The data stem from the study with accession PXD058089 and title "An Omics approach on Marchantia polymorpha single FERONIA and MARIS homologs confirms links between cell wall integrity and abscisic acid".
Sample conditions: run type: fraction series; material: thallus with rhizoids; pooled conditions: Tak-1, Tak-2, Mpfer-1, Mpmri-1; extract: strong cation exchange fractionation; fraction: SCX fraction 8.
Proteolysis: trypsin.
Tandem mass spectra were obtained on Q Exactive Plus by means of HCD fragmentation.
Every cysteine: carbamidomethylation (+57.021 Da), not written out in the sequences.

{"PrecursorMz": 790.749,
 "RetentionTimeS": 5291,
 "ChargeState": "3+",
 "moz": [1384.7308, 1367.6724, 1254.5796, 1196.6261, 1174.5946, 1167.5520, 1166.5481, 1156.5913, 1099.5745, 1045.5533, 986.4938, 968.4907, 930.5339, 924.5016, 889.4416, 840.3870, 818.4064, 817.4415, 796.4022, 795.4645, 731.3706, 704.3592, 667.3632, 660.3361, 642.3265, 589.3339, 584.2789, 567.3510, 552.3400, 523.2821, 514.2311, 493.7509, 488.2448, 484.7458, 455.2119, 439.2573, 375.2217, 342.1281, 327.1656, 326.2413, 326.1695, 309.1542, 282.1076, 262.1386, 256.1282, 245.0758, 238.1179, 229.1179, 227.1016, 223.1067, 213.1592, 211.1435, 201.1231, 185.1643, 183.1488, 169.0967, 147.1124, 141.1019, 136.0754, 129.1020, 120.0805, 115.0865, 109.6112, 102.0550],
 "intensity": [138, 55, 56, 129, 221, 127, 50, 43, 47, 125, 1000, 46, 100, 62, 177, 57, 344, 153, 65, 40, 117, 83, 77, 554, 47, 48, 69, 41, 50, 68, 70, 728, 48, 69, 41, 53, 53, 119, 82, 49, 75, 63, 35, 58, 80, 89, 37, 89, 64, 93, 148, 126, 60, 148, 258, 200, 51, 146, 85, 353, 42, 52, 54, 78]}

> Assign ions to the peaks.
986.4938,y10
493.7509,y10^2
660.3361,y6
129.1020,y1-H2O
818.4064,y8
183.1488,internal PL-CO
1174.5946,b10
169.0967,internal PA
889.4416,y9
817.4415,b7
141.1019,internal PA-CO
1384.7308,b12
1196.6261,y12
211.1435,internal PL
1045.5533,b9
342.1281,internal DEP
731.3706,y7
930.5339,b8
223.1067,a2
245.0758,internal DE
229.1179,internal LD
136.0754,imm. Y
704.3592,b6
327.1656,internal PASA
256.1282,internal PAS
102.0550,imm. E
667.3632,internal PLDILD
326.1695,internal PLD
514.2311,internal PGMLD
484.7458,y10-H2O^2
523.2821,b9^2
227.1016,internal EP
201.1231,internal LD-CO
262.1386,y2
375.2217,y3
147.1124,y1
552.3400,internal PLDIL
589.3339,b5
642.3265,y6-H2O
1099.5745,y11
968.4907,y10-H2O
1156.5913,b10-H2O
455.2119,internal LDEP
238.1179,internal PAS-H2O

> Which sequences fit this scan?
* SYKPLDILDEPLPASAPGMLDK: high, 99%

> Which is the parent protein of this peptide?
SIS domain-containing protein (Mp_6g14330, A0AAF6BRY2), residues 302 to 323; number of other genes with the same peptide: 1.